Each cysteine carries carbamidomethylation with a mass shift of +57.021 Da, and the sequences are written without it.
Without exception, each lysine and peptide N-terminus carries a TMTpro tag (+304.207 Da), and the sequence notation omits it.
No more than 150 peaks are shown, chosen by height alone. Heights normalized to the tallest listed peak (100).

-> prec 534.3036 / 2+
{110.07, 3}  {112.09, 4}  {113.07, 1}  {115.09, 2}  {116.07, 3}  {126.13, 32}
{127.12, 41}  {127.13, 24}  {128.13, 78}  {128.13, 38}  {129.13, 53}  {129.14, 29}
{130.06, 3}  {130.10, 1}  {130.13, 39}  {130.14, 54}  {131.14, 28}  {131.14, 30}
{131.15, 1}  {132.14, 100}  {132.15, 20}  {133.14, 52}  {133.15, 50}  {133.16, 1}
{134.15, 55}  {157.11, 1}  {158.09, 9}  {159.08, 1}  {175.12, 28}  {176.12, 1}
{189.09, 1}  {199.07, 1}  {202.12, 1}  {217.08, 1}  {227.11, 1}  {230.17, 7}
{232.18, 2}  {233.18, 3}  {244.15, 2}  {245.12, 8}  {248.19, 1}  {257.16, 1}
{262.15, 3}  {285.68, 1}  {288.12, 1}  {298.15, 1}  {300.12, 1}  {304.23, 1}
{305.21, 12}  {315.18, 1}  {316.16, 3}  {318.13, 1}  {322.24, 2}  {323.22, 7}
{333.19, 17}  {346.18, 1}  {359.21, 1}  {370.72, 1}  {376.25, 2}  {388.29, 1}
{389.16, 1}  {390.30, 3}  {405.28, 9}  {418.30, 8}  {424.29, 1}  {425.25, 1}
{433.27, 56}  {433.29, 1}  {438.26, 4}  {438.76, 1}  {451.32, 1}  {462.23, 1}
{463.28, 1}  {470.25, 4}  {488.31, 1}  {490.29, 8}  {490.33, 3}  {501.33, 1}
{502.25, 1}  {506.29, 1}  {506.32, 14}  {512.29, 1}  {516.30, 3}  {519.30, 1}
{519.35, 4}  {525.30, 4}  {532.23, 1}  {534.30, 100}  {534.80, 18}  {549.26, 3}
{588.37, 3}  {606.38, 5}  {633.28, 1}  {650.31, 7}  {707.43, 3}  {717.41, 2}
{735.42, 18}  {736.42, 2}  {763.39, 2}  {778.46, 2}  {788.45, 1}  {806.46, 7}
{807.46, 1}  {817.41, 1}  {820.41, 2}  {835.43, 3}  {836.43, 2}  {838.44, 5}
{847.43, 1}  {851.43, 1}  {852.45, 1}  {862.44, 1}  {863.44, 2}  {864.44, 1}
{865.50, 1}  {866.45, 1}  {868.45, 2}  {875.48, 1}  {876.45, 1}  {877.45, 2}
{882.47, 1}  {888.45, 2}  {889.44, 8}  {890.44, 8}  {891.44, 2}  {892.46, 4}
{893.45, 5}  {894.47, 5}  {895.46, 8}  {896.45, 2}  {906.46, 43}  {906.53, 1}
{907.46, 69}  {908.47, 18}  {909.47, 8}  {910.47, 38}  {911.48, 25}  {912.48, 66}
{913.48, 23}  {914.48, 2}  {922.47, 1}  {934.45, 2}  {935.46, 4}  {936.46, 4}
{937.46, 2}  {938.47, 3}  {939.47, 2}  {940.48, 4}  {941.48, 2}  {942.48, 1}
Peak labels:
mz,ion
534.30,precursor 2+
132.14,reporter ion
128.13,reporter ion
134.15,reporter ion
130.14,reporter ion
129.13,reporter ion
133.14,reporter ion
133.15,reporter ion
127.12,reporter ion
130.13,reporter ion
128.13,reporter ion
126.13,reporter ion
131.14,reporter ion
129.14,reporter ion
131.14,reporter ion
175.12,y1
127.13,reporter ion
132.15,reporter ion
534.80,precursor 2+ isotope
735.42,b4
333.19,y3
305.21,intact tag
158.09,y1-NH3
418.30,b1
245.12,y2-NH3
806.46,b5
650.31,y6
606.38,b3
112.09,immonium R-NH3
525.30,precursor-H2O 2+
519.35,b2
390.30,a1
588.37,b3-H2O
549.26,y5
316.16,y3-NH3
262.15,y2
707.43,a4
717.41,b4-H2O
778.46,a5
736.42,b4 isotope
300.12,TSE-H2O internal
633.28,y6-NH3
462.23,y4
389.16,TSEA internal
315.18,y3-H2O
157.11,y1-H2O
501.33,b2-H2O
318.13,TSE internal
807.46,b5 isotope
532.23,y5-NH3
131.15,reporter ion
176.12,y1 isotope
133.16,reporter ion
875.48,b6-H2O
788.45,b5-H2O
288.12,SEA internal
Best candidate: LTSEASR - 0.99
PTMs: only the fixed ones
Elemental formula: C38[13C]7H79N11[15N]2O16
Calculated mass: 1066.5943 Da
Bonds covered: 6 of 6
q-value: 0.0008
Source protein: Scavenger receptor cysteine-rich type 1 protein M130 (CD163, Q86VB7)
Observed mass: 1066.593 Da
Residues the ladder does not order: none

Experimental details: The sample derives from Homo sapiens. The protease used was trypsin. Fragment spectra were generated by HCD and measured on Orbitrap Exploris 480.